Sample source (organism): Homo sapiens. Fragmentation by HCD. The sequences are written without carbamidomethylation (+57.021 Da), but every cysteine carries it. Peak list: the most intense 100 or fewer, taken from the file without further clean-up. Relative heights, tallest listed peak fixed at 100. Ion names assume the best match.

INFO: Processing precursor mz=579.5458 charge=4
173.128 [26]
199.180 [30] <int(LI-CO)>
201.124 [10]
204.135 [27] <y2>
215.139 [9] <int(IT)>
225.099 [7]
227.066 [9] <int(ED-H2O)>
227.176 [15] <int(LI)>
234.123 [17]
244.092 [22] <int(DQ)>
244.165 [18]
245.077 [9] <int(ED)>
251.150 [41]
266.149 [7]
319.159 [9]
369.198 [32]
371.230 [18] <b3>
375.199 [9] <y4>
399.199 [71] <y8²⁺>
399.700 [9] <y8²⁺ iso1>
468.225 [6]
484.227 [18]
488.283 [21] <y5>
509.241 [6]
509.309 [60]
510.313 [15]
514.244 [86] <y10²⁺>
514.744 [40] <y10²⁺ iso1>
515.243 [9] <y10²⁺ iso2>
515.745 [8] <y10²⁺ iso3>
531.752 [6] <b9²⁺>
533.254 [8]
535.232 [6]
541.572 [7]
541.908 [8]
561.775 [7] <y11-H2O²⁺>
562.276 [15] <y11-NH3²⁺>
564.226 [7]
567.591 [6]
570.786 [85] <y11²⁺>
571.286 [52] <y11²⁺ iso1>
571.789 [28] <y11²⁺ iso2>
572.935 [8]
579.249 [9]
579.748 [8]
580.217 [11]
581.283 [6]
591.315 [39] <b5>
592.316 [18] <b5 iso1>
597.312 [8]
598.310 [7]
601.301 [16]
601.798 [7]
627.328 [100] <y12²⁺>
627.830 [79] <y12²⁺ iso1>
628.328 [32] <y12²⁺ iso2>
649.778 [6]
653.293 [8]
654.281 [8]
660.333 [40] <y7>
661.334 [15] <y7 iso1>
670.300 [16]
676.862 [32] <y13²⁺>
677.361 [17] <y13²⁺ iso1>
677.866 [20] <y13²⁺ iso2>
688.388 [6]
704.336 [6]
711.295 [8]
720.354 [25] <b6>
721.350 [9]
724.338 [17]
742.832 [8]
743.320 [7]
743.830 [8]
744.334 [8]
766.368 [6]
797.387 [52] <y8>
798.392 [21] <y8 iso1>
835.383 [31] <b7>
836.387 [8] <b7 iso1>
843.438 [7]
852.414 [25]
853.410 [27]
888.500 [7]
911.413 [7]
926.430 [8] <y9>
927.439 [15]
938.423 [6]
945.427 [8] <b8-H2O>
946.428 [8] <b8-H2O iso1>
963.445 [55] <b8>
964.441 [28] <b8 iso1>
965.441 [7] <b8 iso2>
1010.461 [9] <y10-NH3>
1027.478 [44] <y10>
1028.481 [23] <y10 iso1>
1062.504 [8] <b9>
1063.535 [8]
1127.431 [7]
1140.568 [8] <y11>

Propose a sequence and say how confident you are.
KIEGYEDQVLITEHGDLGNGK
Conf.: 99%

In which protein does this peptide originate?
F-actin-capping protein subunit alpha-2 (CAPZA2, P47755), residues 66 to 86.

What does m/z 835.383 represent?
m/z 835.383: b7, the first 7 residues (KIEGYED), charge 1+.

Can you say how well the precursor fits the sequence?
Since the calculated m/z is 579.5433, the error works out to +4.3 ppm.